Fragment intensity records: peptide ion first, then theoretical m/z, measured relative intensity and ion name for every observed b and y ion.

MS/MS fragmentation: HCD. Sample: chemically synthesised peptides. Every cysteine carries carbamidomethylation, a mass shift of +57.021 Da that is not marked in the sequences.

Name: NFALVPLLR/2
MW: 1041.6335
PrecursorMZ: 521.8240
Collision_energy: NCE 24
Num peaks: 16
175.119 1 y1+
249.674 1 y4++
262.119 55 b2+
299.208 1 y5++
333.156 48 b3+
355.750 1 y6++
391.268 1 y7++
401.287 1 y3+
446.240 17 b4+
464.803 2 y8++
498.340 59 y4+
545.308 6 b5+
597.408 42 y5+
710.492 61 y6+
781.529 100 y7+
928.598 1 y8+

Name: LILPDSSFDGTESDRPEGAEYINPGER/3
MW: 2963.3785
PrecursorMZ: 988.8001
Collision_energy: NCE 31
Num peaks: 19
175.119 25 y1+
227.175 10 b2+
458.236 12 y4+
572.279 8 y5+
666.315 4 y12++
744.365 32 y13++
845.395 15 y15++
848.426 8 y7+
909.916 6 y16++
960.440 7 y17++
977.469 7 y8+
988.951 100 y18++
1046.464 28 y19++
1105.527 12 y10+
1119.999 14 y20++
1146.568 6 b11+
1163.515 51 y21++
1331.623 12 y12+
1487.724 5 y13+

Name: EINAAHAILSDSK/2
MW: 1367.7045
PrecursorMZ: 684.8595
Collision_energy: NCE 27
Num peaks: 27
147.113 15 y1+
234.145 100 y2+
243.134 15 b2+
349.172 10 y3+
357.177 21 b3+
428.214 23 b4+
435.738 11 y8++
436.204 30 y4+
471.256 12 y9++
499.251 13 b5+
506.775 10 y10++
549.288 30 y5+
563.796 90 y11++
620.338 24 y12++
636.310 23 b6+
662.372 26 y6+
707.347 26 b7+
733.409 50 y7+
820.431 29 b8+
870.468 85 y8+
933.515 22 b9+
941.505 56 y9+
1012.542 26 y10+
1020.547 5 b10+
1126.585 42 y11+
1135.574 52 b11+
1222.606 10 b12+

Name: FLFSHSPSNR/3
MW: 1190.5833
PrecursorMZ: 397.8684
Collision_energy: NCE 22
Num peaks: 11
175.119 10 y1+
237.127 3 y4++
261.160 16 b2+
316.663 3 b5++
349.172 20 y6++
392.688 14 y7++
466.223 100 y8++
473.247 17 y4+
522.765 40 y9++
560.279 13 y5+
697.338 3 y6+